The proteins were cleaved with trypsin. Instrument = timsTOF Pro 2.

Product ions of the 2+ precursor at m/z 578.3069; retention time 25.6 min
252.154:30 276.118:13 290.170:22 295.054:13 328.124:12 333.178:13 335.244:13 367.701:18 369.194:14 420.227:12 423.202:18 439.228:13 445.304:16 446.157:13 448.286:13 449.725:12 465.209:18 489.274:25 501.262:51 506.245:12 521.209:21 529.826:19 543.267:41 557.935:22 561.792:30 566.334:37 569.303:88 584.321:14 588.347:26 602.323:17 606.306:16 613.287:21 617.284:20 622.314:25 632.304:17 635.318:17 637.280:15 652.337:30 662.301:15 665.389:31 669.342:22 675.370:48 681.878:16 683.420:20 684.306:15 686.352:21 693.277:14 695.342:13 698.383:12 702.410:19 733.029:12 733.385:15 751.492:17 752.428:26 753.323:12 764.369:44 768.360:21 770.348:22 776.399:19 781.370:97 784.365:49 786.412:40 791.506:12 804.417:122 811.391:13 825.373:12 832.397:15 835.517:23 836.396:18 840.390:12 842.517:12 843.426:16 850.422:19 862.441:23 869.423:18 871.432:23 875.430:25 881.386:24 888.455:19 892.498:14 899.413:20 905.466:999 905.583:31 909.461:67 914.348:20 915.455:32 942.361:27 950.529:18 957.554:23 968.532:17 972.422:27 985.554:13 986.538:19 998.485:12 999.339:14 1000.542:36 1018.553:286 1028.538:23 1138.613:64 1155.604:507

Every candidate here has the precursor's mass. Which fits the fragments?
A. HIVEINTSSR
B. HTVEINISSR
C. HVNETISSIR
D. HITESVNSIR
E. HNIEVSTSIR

D, which is HITESVNSIR. Ion types: b and y; matched: 2 for A, 1 for B, 2 for C, 7 for D and 2 for E.

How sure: almost certain
Identified fragments: y4 (489.27); y9-NH3++ (501.26); precursor-H2O++ (569.30); y5 (588.35); y6 (675.37); b7-NH3 (764.37); b7 (781.37); y7-H2O (786.41); y7 (804.42); b8-H2O (850.42); y8-NH3 (888.46); y8 (905.47); y9-H2O (1000.54); y9 (1018.55); precursor (1155.60)